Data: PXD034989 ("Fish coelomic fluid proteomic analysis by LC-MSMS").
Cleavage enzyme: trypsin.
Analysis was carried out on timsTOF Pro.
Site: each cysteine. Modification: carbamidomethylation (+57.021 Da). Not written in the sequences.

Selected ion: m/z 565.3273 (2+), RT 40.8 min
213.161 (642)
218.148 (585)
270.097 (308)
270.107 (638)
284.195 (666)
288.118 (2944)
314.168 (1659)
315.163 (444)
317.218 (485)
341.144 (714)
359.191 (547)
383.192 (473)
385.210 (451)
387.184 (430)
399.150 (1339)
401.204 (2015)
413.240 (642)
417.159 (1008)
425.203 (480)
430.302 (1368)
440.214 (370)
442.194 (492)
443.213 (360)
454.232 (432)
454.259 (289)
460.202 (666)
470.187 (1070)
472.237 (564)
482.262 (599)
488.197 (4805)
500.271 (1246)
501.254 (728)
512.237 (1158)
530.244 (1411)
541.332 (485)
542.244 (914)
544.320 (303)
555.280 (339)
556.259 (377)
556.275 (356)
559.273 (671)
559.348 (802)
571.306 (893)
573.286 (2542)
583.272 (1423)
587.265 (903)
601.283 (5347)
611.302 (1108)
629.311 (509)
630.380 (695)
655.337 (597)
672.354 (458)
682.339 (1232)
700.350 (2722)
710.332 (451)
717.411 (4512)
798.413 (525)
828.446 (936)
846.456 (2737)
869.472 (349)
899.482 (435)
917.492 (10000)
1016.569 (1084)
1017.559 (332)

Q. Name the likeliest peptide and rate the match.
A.
1. LVAESAELVKA 99%

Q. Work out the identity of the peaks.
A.
218.148  y2
317.218  y3
430.302  y4
559.348  y5
630.380  y6
717.411  y7
846.456  y8
917.492  y9
1016.569  y10
213.161  b2
284.195  b3
413.240  b4
500.271  b5
571.306  b6
700.350  b7
541.332  y5-H2O
828.446  y8-H2O
899.482  y9-H2O
482.262  b5-H2O
682.339  b7-H2O
672.354  a7
270.107  internal-AES-H2O
288.118  internal-AES
314.168  internal-AEL
387.184  internal-VAES
401.204  internal-SAEL
417.159  internal-ESAE